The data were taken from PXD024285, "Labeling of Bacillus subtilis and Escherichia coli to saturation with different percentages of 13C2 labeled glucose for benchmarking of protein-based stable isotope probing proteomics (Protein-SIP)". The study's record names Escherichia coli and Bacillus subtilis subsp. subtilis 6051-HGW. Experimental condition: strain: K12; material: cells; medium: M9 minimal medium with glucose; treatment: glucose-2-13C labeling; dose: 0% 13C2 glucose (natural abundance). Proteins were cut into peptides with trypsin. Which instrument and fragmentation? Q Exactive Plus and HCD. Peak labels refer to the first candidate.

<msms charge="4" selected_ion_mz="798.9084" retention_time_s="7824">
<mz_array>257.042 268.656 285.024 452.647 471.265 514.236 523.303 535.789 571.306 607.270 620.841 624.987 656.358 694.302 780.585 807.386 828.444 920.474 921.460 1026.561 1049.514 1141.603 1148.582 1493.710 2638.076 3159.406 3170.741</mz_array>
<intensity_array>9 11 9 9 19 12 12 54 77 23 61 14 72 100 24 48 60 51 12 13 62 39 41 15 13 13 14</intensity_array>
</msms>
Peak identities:
y5	607.270
y6 +S	694.302
y7 +I	807.386
y8 +L	920.474
y9 +E	1049.514
y10 +V	1148.582
y13 +MDV	1493.710
b7	828.444
b8 2+ +I	471.265
b9 2+ +E	535.789
b10 +A	1141.603
b10 2+	571.306
b11 2+ +V	620.841
b12 2+ +A	656.358
Possible sequences: {"[+42.0106]-SITKDQIIEAVAAMSVMDVVELISAMEEK": "85%"}
Molecular formula: C137H234N32O48S3
Monoisotopic mass: 3191.6015 Da
Share of listed intensity explained: 81%
Cleavages seen: 13 of 28
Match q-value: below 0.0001
Protein match: Large ribosomal subunit protein bL12 (rplL, P0A7K4)
Order taken from the database: S1-I7, A13-V16, M17-V19, A25-K29